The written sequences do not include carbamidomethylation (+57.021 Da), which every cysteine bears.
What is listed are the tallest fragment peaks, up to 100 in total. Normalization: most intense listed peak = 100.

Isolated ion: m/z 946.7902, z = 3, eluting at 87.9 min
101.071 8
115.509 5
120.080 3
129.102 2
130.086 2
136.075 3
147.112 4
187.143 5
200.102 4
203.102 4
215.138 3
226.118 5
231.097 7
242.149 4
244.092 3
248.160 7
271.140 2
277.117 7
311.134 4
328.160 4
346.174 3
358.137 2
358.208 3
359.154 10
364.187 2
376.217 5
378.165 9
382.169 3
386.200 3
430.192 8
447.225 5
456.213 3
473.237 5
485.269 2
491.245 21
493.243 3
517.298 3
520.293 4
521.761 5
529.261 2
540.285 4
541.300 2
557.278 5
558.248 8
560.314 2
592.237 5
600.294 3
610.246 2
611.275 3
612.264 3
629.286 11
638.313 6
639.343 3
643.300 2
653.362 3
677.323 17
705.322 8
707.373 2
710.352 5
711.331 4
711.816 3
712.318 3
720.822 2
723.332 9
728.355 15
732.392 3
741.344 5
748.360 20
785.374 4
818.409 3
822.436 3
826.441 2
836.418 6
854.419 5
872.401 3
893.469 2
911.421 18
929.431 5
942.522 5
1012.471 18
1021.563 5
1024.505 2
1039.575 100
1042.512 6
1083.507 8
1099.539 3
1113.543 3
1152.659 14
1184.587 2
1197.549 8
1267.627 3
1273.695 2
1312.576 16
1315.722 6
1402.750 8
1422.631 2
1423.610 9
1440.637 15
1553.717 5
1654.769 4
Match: TEQAQAVGSGIAATIQDNATYAWDQTK
Estimated probability: 99%
Close rivals: -
PTMs: none
Formula: C121H188N34O45
Mass error: +0.7 ppm
Bonds covered: 25 of 26
Organism: Marchantia polymorpha
Neutral mass: 2837.349 Da
Order not fixed by the main ion series: T1-E2
Annotated peaks: y4 = 491.245; y6 = 748.360; y8 = 1012.471; y7 = 911.421; y5 = 677.323; y11 = 1312.576; y12 = 1440.637; b7 = 728.355; b6 = 629.286; b3 = 359.154; y12-NH3 = 1423.610; b4 = 430.192; y10 = 1197.549; b5 = 558.248; imm Q = 101.071; y9 = 1083.507; b2 = 231.097; y2 = 248.160; b11 = 1042.512; y3 = 376.217; b10 = 929.431; y13 = 1553.717; int(TI-CO) = 187.143; y4-H2O = 473.237; y1 = 147.112; int(QA) = 200.102; int(IQ) = 242.149; b8 = 785.374; b7-NH3 = 711.331; a2 = 203.102; y14 = 1654.769; int(QAQ) = 328.160; int(TI) = 215.138; b6-H2O = 611.275; b9 = 872.401; y3-H2O = 358.208; y7²⁺ = 456.213; b12 = 1113.543; int(QD) = 244.092; b14-H2O = 1267.627; y12-H2O²⁺ isotope = 712.318; b6-NH3 = 612.264; imm Y = 136.075; y12-H2O²⁺ = 711.816; b13 = 1184.587; y1-H2O = 129.102; y12-H2O = 1422.631; int(AQA) = 271.140; y1-NH3 = 130.086; int(QDN) = 358.137; b11-H2O = 1024.505; y12²⁺ = 720.822
Likely co-fragmented peptide: FETLSYLPPLSQDALAK [z=2] - b2 = 277.117; b3 = 378.165; y5 = 517.298; b6 = 741.344; y9 = 942.522; y10 = 1039.575; y11 = 1152.659; y12 = 1315.722; y13 = 1402.750

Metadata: Species: Marchantia polymorpha. The sample: run type: fraction series; material: thallus with rhizoids; pooled conditions: Tak-1, Tak-2, Mpfer-1, Mpmri-1; extract: strong cation exchange fractionation; fraction: SCX fraction 5. The sample was digested using trypsin. Fragmentation: HCD; instrument: Q Exactive Plus.